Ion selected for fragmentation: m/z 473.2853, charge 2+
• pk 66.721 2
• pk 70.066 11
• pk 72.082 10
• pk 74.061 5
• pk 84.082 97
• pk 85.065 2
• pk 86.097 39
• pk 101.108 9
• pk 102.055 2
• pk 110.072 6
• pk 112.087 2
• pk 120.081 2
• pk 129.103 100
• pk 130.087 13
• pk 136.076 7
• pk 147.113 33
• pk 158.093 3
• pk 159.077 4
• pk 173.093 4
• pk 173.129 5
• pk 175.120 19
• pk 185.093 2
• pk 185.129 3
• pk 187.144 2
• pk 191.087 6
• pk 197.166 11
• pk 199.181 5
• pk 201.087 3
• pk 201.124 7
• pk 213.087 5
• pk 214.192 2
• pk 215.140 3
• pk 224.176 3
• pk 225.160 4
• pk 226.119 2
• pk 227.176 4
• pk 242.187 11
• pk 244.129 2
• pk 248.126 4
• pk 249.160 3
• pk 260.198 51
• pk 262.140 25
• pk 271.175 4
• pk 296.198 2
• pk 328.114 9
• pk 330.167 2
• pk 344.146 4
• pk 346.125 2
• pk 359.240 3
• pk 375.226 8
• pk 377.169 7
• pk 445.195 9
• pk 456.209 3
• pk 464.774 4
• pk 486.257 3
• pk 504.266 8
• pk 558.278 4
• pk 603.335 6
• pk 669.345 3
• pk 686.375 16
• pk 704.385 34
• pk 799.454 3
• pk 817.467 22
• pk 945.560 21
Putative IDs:
1. KLTVEDLK - firm
Modified residues: none | Formula: C42H76N10O14 | Precursor mass error: +1.9 ppm | Intensity explained: 74% | Protein's organism: Streptomyces rimosus | Measured neutral mass: 944.556 Da
Assigned peaks:
  72.082 imm. V
  74.061 imm. T
  84.082 imm. K-17
  86.097 imm. L/I
  101.108 a1
  102.055 imm. E
  129.103 y1-18
  130.087 y1-17
  147.113 y1
  214.192 a2
  224.176 b2-18
  225.160 b2-17
  242.187 b2
  260.198 y2
  330.167 int. TVE
  344.146 int. VED
  375.226 y3
  445.195 int. TVED
  464.774 parent-17^2
  486.257 y4-18
  504.266 y4
  603.335 y5
  669.345 b6-17
  686.375 b6
  704.385 y6
  799.454 b7
  817.467 y7
  945.560 parent

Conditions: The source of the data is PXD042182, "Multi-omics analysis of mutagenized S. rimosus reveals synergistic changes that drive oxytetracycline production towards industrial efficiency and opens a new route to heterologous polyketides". This sample is of Streptomyces rimosus subsp. rimosus origin. The sample: material: cells. For digestion, trypsin was used. Instrument = Q Exactive HF. Charge deconvolution was applied to those fragments whose charge was readable.